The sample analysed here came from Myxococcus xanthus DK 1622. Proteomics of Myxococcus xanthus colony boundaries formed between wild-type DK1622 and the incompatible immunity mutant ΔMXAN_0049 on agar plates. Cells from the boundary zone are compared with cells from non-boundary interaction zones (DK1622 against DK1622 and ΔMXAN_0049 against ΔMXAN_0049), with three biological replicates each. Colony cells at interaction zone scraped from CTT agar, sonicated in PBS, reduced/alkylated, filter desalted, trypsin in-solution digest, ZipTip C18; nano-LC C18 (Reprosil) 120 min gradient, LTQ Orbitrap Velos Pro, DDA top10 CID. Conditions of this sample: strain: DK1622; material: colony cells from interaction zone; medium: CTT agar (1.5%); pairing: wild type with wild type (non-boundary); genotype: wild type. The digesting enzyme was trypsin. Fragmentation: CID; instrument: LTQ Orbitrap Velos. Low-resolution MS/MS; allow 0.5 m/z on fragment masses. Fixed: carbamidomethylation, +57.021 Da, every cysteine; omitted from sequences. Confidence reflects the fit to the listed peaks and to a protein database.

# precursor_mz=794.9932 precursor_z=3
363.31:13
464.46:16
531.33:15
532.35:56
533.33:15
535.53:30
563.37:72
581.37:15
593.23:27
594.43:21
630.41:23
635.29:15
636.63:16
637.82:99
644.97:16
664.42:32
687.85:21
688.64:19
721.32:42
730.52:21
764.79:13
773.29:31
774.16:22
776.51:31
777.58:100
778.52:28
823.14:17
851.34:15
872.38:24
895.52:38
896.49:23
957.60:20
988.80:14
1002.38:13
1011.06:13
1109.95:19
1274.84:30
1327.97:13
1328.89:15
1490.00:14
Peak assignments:
363.31,y3
593.23,y5
664.42,y6
721.32,y7
895.52,y9
532.35,b5
872.38,b9
644.97,b13^2+
1011.06,b21^2+
823.14,b17-H2O^2+
851.34,b18-H2O^2+
533.33,b5 M+1
896.49,y9 M+1
Matches:
#1 AAEMEPATAEETGAESSGATESQE: 90%
Calculated mass: 2381.9653 Da | Explained intensity: 31% | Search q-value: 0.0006 | Organism: Myxococcus xanthus | Peptide ends: one end was not made by the enzyme | Order not fixed by the main ion series: A1-E5, P6-A9, E10-G13, A14-E15, T20-E21, S22-E24